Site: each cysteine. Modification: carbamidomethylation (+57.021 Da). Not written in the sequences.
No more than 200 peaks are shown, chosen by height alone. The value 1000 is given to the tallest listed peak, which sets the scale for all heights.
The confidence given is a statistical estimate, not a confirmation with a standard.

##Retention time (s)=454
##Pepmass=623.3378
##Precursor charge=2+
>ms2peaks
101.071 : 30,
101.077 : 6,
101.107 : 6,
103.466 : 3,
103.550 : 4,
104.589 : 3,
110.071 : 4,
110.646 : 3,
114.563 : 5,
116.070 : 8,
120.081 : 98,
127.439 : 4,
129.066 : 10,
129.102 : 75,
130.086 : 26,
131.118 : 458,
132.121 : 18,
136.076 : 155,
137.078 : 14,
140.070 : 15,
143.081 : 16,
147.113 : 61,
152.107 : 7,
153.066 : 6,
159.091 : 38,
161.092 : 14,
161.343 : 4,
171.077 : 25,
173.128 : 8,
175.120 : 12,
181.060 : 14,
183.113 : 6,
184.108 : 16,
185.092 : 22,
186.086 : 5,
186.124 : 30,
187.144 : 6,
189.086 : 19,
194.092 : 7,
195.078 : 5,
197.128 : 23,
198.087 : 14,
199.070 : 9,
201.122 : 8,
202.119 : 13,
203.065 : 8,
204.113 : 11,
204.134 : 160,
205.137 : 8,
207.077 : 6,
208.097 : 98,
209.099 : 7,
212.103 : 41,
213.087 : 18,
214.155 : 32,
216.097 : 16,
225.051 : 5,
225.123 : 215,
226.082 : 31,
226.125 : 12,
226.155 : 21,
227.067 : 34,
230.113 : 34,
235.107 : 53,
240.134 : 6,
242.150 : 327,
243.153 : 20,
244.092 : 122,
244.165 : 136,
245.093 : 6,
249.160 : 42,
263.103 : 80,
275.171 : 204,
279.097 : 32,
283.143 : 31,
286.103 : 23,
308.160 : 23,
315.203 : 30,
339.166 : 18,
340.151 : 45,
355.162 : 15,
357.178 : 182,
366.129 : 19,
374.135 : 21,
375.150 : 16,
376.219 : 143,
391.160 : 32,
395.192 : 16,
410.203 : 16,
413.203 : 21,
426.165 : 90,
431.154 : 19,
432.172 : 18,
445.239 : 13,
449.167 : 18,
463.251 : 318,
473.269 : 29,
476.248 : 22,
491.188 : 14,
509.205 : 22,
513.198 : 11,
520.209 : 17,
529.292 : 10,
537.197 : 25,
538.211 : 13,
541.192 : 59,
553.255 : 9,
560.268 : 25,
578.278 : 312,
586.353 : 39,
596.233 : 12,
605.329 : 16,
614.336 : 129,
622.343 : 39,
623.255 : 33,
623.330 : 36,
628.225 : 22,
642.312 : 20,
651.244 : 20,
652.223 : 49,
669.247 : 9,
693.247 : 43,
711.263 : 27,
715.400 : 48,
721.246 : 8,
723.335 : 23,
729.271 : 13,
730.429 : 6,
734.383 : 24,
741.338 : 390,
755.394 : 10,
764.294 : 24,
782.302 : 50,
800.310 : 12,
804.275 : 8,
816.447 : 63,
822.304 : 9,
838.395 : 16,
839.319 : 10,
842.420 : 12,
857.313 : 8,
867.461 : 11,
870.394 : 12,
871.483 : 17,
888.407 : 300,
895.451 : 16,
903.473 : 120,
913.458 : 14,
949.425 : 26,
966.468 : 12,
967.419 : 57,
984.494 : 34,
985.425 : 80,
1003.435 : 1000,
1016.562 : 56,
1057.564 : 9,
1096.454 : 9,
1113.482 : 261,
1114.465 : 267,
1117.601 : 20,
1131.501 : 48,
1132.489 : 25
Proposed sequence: QTLSTELSAAPK, probability 0.90
Modified residues: none; Mass error: -0.1 ppm; Intensity explained: 13%; Bond coverage: 10 of 11
What each peak is:
101.071,a_1+
101.107,immonium K
129.102,y_1-H2O+
130.086,y_1-NH3+
147.113,y_1+
202.119,a_2+
212.103,b_2-H2O+
213.087,b_2-NH3+
226.155,y_2-H2O+
230.113,b_2+
244.165,y_2+
315.203,y_3+
413.203,b_4-NH3+
473.269,y_5+
586.353,y_6+
614.336,precursor-H2O++
642.312,b_6-H2O+
715.400,y_7+
755.394,b_7-H2O+
816.447,y_8+
842.420,b_8-H2O+
903.473,y_9+
913.458,b_9-H2O+
984.494,b_10-H2O+
1016.562,y_10+
1117.601,y_11+

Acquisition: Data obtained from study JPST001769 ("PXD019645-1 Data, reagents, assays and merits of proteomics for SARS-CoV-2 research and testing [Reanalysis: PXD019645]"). The enzyme used for digestion was trypsin. The peptides were measured on Orbitrap Fusion Lumos.